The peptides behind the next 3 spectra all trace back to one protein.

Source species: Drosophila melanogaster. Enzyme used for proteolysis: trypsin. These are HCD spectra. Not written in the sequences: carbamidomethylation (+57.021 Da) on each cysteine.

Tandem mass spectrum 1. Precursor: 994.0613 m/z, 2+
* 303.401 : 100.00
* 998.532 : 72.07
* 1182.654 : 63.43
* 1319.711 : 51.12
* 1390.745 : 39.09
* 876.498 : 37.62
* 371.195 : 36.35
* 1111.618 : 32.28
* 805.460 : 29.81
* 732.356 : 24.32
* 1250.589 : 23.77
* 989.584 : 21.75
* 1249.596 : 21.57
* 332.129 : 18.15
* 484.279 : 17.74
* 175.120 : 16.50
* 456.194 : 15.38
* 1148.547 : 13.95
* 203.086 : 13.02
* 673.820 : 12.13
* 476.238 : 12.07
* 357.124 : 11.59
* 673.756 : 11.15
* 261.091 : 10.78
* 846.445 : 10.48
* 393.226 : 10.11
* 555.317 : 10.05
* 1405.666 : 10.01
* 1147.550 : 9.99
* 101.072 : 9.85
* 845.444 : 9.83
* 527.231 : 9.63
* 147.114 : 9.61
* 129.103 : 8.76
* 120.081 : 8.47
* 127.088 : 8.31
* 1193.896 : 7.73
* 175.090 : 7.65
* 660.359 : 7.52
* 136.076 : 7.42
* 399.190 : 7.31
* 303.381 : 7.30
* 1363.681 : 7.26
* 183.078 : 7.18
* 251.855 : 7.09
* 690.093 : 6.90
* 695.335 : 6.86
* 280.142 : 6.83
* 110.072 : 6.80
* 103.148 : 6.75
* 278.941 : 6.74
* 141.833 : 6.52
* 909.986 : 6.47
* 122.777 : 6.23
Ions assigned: y1 +R = 175.12; y8 = 998.53; y9 +L = 1111.62; y10 +A = 1182.65; y11 +H = 1319.71; y11^2 = 660.36; y12 +A = 1390.75; b3 +LEQ = 371.20; b4 +L = 484.28; b7 +LAH = 805.46; b8 +A = 876.50; b9 +L = 989.58; AHA internal = 280.14; LAHA internal = 393.23; Imm-Q = 101.07; Imm-H = 110.07
Top hit: LEQLLAHALPENQEIIR (prob. 0.99)

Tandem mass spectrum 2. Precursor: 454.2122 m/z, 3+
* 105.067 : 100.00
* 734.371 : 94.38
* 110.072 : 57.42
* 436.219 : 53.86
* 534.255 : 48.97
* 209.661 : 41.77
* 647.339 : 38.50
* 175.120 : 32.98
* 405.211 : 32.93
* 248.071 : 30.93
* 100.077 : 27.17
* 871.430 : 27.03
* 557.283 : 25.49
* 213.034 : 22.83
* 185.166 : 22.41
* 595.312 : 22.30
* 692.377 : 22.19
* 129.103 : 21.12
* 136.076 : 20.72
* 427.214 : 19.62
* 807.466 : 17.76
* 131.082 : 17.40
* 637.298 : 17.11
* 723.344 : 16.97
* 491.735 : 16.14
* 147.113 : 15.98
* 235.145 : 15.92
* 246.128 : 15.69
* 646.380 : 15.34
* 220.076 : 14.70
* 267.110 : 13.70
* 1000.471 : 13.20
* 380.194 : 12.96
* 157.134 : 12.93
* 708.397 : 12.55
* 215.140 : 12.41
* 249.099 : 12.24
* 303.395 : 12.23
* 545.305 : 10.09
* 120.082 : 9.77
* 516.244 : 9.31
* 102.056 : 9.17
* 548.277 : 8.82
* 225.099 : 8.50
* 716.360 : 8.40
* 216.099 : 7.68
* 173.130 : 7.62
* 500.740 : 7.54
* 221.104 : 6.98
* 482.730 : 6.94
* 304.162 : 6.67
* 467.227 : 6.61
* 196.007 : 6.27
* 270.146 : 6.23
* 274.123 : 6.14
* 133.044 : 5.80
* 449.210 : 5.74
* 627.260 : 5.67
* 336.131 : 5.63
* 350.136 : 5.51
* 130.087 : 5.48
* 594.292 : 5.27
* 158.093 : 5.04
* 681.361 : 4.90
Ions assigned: y1 +R = 175.12; y2 +E = 304.16; y3 +T = 405.21; y4 +E = 534.26; y5 +L = 647.34; y6 +S = 734.37; y7 +H = 871.43; y7^2 = 436.22; y8 +E = 1000.47; y8^2 = 500.74; y9^2 +L = 557.28; y10^2 +C = 637.30; b2 +SC = 248.07; b5 +LEH = 627.26; y1-NH3 = 158.09; y4-H2O = 516.24; y6-H2O = 716.36; y7-H2O^2 = 427.21; y8-H2O^2 = 491.74; y9-H2O^2 = 548.28; a2 = 220.08; HS internal = 225.10; CL-CO internal = 246.13; EH-H2O internal = 249.10; EH internal = 267.11; CL internal = 274.12; LEH internal = 380.19; LEHS internal = 467.23; Imm-E = 102.06; Imm-H = 110.07; Imm-C(cam) = 133.04
Top hit: SCLEHSLETER (prob. 0.99)

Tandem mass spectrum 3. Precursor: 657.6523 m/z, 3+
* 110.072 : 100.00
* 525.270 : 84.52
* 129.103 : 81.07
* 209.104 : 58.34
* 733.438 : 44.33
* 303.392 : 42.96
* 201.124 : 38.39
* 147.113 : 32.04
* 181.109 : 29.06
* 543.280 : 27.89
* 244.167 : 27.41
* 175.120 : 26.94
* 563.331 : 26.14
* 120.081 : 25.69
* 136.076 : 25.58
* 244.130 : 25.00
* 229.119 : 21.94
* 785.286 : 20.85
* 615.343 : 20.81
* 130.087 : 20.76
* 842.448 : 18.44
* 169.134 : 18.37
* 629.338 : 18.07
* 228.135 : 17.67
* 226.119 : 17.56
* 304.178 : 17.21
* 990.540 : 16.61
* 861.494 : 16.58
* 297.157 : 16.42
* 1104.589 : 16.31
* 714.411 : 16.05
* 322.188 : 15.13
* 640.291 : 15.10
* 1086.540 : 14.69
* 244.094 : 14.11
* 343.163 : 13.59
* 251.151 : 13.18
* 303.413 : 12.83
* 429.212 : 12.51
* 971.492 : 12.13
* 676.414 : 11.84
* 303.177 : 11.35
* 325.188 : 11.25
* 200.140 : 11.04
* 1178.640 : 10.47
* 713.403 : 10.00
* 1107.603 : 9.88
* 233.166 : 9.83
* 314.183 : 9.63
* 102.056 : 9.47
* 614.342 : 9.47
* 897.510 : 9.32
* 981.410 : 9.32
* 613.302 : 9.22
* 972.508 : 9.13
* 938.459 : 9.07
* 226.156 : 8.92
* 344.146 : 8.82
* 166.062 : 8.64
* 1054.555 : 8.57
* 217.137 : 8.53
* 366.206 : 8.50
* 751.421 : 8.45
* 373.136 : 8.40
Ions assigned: y1 +R = 175.12; y2 +Q = 303.18; y4 +FL = 563.33; y5 +L = 676.41; y6 +G = 733.44; y7 +Q = 861.49; y8 +E = 990.54; b7 = 785.29; b9 +PV = 981.41; Imm-E = 102.06; Imm-H = 110.07; Imm-F = 120.08
Top hit: GNVHCCGPVEQGLFLQR (prob. 0.99)

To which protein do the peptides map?
Protein arginine methyltransferase NDUFAF7 homolog, mitochondrial (CG17726, Q9VGR2).

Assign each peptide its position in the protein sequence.
SCLEHSLETER (281-291), GNVHCCGPVEQGLFLQR (359-375), LEQLLAHALPENQEIIR (382-398).

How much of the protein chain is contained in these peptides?
Sequence coverage: 45/437 residues, 10%.